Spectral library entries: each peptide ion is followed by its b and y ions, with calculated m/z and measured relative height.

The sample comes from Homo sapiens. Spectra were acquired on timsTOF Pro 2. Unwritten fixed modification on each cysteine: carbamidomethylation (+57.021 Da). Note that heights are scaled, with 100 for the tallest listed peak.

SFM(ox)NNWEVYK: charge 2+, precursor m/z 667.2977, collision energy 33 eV
310.1761 43 y2
382.1431 48 b3
409.2445 13 y3
538.2872 100 y4
610.2289 30 b5
724.3665 16 y5
796.3083 59 b6
838.4094 55 y6
925.3509 47 b7
952.4523 59 y7
1024.4193 19 b8
1099.4877 47 y8
1187.4827 6 b9

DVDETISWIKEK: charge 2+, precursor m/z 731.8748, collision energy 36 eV
276.1554 28 y2
330.1296 26 b3
404.2504 35 y3
459.1722 29 b4
517.3344 28 y4
560.2198 29 b5
673.3039 12 b6
703.4138 28 y5
760.3359 26 b7
790.4457 100 y6
903.5298 28 y7
946.4153 15 b8
1004.5775 27 y8
1059.4993 12 b9
1133.6201 28 y9
1248.6471 26 y10
1316.6368 27 b11

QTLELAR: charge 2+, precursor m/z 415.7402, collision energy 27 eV
230.1135 16 b2
246.1561 20 y2
343.1976 18 b3
359.2401 57 y3
472.2402 10 b4
488.2827 100 y4
601.3668 80 y5
656.3614 8 b6
702.4145 55 y6

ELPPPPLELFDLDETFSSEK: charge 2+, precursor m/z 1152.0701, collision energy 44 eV
243.1339 29 b2
276.1554 100 y2
340.1867 51 b3
437.2395 32 b4
631.3450 50 b6
873.4716 39 b8
986.5557 30 b9
1317.5845 13 y11
1672.7952 50 y14

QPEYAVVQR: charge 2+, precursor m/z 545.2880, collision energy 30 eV
226.1186 19 b2
303.1775 13 y2
402.2459 58 y3
501.3144 47 y4
572.3515 76 y5
589.2617 10 b5
688.3301 8 b6
735.4148 36 y6
787.3985 3 b7
864.4574 100 y7
915.4570 7 b8
961.5101 12 y8

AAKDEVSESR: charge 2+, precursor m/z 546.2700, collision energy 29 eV
262.1510 25 y2
271.1765 36 b3
386.2034 39 b4
391.1936 13 y3
478.2256 22 y4
515.2460 20 b5
577.2940 28 y5
614.3144 27 b6
701.3464 24 b7
706.3366 100 y6
821.3635 86 y7
830.3890 27 b8
917.4211 21 b9
949.4585 25 y8
1020.4956 5 y9

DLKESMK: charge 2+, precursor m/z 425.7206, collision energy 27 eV
357.2133 13 b3
365.1853 8 y3
486.2558 19 b4
494.2279 47 y4
573.2878 16 b5
622.3229 100 y5
704.3284 2 b6
735.4069 10 y6

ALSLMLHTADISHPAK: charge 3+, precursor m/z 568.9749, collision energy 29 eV
315.2027 35 y3
434.2415 53 b8(2+)
452.2616 26 y4
538.7778 21 y10(2+)
539.2936 27 y5
595.3198 46 y11(2+)
652.3777 31 y6
660.8401 42 y12(2+)
717.3821 29 y13(2+)
760.8981 100 y14(2+)
767.4046 24 y7
779.9059 31 b15(2+)
817.4402 39 y15(2+)
838.4418 15 y8
939.4894 34 y9
1053.5398 6 b10
1076.5483 28 y10
1189.6324 14 y11